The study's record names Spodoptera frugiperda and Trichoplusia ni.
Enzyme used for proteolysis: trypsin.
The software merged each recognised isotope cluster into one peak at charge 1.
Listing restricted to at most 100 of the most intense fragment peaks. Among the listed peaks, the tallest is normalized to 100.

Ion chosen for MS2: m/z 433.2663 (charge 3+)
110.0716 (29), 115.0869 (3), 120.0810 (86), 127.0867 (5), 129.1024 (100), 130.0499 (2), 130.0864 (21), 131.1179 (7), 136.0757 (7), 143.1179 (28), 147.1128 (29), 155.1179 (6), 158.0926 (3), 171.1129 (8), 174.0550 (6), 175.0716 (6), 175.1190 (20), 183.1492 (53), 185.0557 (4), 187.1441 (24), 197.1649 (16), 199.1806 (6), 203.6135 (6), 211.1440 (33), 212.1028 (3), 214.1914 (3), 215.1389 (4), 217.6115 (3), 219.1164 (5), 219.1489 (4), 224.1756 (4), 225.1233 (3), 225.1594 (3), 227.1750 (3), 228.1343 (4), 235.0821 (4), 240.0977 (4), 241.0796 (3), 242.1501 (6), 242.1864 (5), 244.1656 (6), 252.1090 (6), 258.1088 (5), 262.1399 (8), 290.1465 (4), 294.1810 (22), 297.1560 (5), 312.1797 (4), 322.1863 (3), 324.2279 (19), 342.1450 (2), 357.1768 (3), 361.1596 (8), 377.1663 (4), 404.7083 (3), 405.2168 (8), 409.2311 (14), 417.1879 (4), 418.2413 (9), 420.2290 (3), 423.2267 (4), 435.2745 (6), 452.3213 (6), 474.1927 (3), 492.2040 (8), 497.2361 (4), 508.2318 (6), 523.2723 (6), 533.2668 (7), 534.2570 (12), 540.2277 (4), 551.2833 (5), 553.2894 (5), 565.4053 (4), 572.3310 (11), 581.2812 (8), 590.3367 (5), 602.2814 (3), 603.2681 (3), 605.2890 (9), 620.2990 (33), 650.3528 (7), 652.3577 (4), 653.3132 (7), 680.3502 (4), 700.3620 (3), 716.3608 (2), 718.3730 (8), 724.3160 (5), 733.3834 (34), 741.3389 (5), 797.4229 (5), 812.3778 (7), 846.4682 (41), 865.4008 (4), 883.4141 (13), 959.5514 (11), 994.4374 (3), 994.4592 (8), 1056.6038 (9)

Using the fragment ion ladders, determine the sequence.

The precursor, m/z 433.2663 with charge state 3+, has neutral mass 1296.777 Da.

Reading from the C-terminal end, the y series starts at water plus a proton (19.018):
y1 147.1128: +128.0950 = K
y2 262.1399: +115.0271 = D
y3 418.2413: +156.1014 = R
y4 533.2668: +115.0255 = D
y5 620.2990: +87.0322 = S
y6 733.3834: +113.0844 = L/I
y7 846.4682: +113.0848 = L/I
y8 959.5514: +113.0832 = L/I
y9 1056.6038: +97.0524 = P
From the final y ion to the full peptide (MH+): 241.18 = maybe K + L/I; order not shown

Here is the b series, read from the N-terminus and starting from a proton (1.007):
b2 242.1864: +241.1791 = maybe K + L/I; order not shown
b4 452.3213: +210.1349 = maybe L/I + P; order not shown
b5 565.4053: +113.0840 = L/I

Partial sequence: <gap 241.1791>PLLLSDRDK. Each L may be isoleucine.

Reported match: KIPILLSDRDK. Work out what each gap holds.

KI accounts for the 241.1791 gap (calc. 241.179).
Whole peptide: calculated 1296.777 Da, measured 1296.777.

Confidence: very strong
Ions assigned:
y1-H2O: 129.10
y7: 846.47
y6: 733.38
y5: 620.30
y1: 147.11
y1-NH3: 130.09
int. IPI: 324.23
y8: 959.55
y3: 418.24
y9: 1056.60
y2: 262.14
y4: 533.27
b4: 452.32
b2: 242.19
b2-H2O: 224.18
b5: 565.41
int. SDRD: 474.19
y5-NH3: 603.27
a2: 214.19
b2-NH3: 225.16
y6-NH3: 716.36